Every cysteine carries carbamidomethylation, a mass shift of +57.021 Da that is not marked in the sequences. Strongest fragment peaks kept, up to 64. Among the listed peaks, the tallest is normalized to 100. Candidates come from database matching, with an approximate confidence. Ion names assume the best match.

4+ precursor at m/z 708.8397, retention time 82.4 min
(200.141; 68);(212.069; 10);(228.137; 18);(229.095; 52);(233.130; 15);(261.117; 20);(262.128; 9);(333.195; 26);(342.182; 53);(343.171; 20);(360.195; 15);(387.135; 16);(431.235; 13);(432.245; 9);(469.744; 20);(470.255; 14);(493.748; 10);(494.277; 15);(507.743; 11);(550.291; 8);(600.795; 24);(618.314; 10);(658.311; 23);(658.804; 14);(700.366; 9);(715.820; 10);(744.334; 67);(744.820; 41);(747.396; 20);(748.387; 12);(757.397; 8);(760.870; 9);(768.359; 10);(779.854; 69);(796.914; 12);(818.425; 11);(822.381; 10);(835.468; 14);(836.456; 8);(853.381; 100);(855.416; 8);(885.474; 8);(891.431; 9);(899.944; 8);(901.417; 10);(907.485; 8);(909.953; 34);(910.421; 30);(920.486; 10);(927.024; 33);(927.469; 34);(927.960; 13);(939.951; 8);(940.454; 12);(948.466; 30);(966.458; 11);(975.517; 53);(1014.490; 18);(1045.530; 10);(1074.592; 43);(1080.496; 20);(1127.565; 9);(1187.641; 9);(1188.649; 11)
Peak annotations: y3 at 494.28; y7++ at 469.74; y9++ at 600.80; y10++ at 658.31; y11++ at 715.82; y12++ at 744.33; y13++ at 779.85; y14++ at 853.38; y16++ at 966.46; y18++ at 1080.50; y23+++ at 891.43; b3 at 387.14; b9 at 1014.49; b9++ at 507.74; b10 at 1127.57; y6-NH3 at 822.38; y15-NH3++ at 901.42
Proposed peptide: CPEGTKPMLIFAGDDFDVTEDYRR (prob. 99%)
Modifications: only the fixed ones
Calculated mass: 2831.2895 Da
Explained intensity: 33%
Protein: Ribosome production factor 2 homolog (RPF2, Q9H7B2)
Protein positions: 135-158
Precursor neutral mass: 2831.330 Da
Order not fixed by the main ion series: P2-E3, G4-K6, P7-M8, F16-D17, V18-D21, Y22-R24

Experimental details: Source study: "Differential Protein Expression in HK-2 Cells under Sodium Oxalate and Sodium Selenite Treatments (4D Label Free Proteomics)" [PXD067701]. Source species: Homo sapiens. Sample conditions: strain: HK-2; material: cells. The sample was digested using trypsin. MS instrument: Q Exactive | fragmentation: HCD.